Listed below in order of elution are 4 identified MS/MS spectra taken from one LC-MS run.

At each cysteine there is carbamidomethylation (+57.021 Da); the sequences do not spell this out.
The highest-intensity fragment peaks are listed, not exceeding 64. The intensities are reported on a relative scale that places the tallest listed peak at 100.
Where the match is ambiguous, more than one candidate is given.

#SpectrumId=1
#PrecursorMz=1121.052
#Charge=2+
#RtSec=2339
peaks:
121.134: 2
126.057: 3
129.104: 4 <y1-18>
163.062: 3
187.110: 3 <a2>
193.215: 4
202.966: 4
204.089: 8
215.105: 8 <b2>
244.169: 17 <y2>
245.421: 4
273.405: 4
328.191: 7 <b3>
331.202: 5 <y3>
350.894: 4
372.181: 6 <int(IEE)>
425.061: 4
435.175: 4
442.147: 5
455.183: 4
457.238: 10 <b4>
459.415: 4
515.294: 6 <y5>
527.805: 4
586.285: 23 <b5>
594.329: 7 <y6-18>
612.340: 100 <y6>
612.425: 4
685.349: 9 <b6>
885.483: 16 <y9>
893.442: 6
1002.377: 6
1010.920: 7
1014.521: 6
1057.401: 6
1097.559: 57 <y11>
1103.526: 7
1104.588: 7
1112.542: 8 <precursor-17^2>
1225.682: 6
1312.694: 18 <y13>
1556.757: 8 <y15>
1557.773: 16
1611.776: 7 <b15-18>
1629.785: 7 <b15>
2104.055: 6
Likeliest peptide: DVIEEVEDSKPDTTAPPSSPK (0.99)
Modifications: none; Elemental formula: C95H153N23O39

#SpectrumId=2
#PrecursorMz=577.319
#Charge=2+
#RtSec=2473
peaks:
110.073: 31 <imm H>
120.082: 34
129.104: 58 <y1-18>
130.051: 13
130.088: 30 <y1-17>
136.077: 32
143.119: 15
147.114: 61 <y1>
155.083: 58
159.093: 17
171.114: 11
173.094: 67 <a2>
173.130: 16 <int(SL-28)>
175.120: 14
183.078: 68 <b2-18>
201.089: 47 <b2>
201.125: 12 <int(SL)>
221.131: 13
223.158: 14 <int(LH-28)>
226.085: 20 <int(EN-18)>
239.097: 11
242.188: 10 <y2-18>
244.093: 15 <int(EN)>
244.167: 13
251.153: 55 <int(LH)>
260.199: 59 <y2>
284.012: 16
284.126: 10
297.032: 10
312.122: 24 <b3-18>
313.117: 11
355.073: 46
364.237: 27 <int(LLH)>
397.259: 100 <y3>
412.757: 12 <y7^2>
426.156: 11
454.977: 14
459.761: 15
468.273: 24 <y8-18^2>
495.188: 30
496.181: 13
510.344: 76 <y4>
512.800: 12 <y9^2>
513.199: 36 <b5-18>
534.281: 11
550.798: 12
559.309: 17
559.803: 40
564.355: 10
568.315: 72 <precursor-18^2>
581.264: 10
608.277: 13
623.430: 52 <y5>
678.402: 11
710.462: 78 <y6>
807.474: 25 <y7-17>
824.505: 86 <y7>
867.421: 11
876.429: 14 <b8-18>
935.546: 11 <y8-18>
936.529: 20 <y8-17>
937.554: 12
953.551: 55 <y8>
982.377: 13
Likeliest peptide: EAENSLLHLK (0.99)
Modifications: none; Elemental formula: C50H84N14O17

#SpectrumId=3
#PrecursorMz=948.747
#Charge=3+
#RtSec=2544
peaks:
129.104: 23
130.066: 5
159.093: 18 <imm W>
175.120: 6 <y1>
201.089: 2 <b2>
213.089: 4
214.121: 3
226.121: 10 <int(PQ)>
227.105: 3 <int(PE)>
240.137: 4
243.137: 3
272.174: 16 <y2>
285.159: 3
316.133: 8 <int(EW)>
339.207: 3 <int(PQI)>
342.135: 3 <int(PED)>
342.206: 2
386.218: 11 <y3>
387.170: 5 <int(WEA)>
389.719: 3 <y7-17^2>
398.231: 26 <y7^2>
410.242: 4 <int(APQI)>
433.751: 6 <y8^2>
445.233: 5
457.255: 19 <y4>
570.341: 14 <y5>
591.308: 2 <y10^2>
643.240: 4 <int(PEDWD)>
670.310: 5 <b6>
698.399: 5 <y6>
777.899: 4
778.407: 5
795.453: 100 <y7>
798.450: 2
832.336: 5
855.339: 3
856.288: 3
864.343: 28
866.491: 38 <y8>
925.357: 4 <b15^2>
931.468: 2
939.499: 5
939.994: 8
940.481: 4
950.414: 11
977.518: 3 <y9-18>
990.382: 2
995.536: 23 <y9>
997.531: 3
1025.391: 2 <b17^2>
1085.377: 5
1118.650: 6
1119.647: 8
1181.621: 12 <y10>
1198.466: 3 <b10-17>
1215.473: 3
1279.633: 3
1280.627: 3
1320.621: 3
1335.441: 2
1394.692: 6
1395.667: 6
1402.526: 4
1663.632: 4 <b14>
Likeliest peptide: AEKPEDWDEDM(ox)DGEWEAPQIANPR (0.99)
Modifications: oxidation on M11; Elemental formula: C121H174N32O46S

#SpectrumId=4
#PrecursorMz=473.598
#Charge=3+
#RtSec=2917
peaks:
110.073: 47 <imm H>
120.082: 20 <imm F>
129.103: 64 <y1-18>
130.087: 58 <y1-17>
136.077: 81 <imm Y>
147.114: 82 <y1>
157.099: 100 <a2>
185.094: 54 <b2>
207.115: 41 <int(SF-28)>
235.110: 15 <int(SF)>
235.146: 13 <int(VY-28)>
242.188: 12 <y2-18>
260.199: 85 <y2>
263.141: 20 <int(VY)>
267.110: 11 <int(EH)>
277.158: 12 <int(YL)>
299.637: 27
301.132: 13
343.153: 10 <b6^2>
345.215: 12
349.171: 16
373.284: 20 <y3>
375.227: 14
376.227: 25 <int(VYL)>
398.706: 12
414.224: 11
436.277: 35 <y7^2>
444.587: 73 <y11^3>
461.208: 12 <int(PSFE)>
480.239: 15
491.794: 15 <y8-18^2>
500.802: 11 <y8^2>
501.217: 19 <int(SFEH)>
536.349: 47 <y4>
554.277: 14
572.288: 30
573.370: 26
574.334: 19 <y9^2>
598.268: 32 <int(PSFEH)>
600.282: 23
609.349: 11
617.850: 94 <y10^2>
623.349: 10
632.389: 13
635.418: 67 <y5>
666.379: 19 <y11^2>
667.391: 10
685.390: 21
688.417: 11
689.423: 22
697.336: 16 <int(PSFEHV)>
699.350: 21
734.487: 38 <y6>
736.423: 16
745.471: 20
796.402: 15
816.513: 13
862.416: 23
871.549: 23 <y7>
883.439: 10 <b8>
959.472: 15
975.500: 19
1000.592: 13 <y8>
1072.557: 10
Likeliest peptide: SPSFEHVVYLLK (0.99)
Modifications: none; Elemental formula: C68H103N15O18

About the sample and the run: Source organism: Homo sapiens. The data were collected using HCD fragmentation.